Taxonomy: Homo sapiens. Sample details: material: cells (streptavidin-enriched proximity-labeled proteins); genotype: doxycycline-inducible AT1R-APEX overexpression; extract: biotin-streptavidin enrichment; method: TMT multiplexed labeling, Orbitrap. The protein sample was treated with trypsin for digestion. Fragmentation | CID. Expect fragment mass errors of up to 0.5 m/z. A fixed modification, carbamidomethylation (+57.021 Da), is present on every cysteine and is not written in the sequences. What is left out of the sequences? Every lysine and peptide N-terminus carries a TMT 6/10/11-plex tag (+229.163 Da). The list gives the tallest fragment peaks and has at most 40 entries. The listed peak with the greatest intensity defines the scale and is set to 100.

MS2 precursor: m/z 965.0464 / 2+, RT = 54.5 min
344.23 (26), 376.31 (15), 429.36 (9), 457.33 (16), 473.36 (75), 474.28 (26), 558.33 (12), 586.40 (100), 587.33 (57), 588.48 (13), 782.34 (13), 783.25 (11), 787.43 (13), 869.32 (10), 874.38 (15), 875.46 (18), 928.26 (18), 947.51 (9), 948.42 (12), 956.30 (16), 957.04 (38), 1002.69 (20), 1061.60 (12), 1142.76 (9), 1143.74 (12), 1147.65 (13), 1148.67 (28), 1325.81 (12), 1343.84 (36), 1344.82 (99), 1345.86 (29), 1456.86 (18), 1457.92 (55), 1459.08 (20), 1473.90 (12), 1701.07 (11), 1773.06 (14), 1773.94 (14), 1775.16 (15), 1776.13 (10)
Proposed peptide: NLEPVSWSSLNPK (prob. 0.99)
Precursor error: +0.5 ppm
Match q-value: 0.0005
Precursor neutral mass: 1928.078 Da
Order not fixed by the main ion series: P4-V5, S6-S8, S9-N11
Fragment ions: 376.31 (y1); 473.36 (y2); 787.43 (y5); 1147.65 (y8); 1343.84 (y10); 344.23 (b1); 457.33 (b2); 586.40 (b3); 1142.76 (b8); 1456.86 (b11); 429.36 (a2); 558.33 (a3); 1325.81 (y10-H2O or b10-NH3); 956.30 (p-H2O 2+); 474.28 (y2 iso1)